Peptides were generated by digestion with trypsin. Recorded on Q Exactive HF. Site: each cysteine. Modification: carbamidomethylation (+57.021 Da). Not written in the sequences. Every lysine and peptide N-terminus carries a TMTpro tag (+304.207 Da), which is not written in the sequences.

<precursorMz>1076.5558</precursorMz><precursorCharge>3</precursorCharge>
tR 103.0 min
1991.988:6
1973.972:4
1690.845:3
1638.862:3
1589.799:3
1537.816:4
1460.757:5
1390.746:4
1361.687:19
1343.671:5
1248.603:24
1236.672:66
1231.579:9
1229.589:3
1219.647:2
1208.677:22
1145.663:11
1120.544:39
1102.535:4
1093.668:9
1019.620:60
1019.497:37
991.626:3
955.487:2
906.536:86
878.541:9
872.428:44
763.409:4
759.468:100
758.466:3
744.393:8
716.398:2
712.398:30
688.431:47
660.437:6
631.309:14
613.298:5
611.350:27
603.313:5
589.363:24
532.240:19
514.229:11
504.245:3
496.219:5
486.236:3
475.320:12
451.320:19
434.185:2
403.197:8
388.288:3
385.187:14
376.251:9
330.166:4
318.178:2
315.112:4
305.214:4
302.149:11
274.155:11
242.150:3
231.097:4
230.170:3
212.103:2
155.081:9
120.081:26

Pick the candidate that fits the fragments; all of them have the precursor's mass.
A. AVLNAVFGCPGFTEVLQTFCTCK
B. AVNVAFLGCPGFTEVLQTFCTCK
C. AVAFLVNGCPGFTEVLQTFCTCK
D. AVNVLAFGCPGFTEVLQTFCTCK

(B)
Per candidate, the matched b and y ions number 19 for A, 23 for B, 19 for C and 21 for D.

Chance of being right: 0.99
Peak assignments: b5 = 759.468; b6 = 906.536; b9 = 1236.672; b7 = 1019.620; b4 = 688.431; y4 = 872.428; y6 = 1120.544; y5 = 1019.497; y3 = 712.398; y2 = 611.350; Imm-F = 120.081; y7 = 1248.603; b3 = 589.363; a9 = 1208.677; y8 = 1361.687; internal PGFTE = 532.240; y1 = 451.320; internal PGFTEV = 631.309; b2 = 475.320; internal PGF = 302.149; y7-NH3 = 1231.579; internal PG = 155.081; b1 = 376.251; a6 = 878.541; internal PGFT = 403.197; a4 = 660.437; y14 = 1991.988; y9 = 1460.757; y8-H2O = 1343.671; internal TEV = 330.166; internal TE = 231.097; cleaved tag = 305.214; y6-H2O = 1102.535; internal GCP = 315.112; b11 = 1390.746; b12 = 1537.816; y14-H2O = 1973.972; a7 = 991.626; y10 = 1589.799; y11 = 1690.845; b13 = 1638.862; internal LQ = 242.150; internal VAF = 318.178; b9-NH3 = 1219.647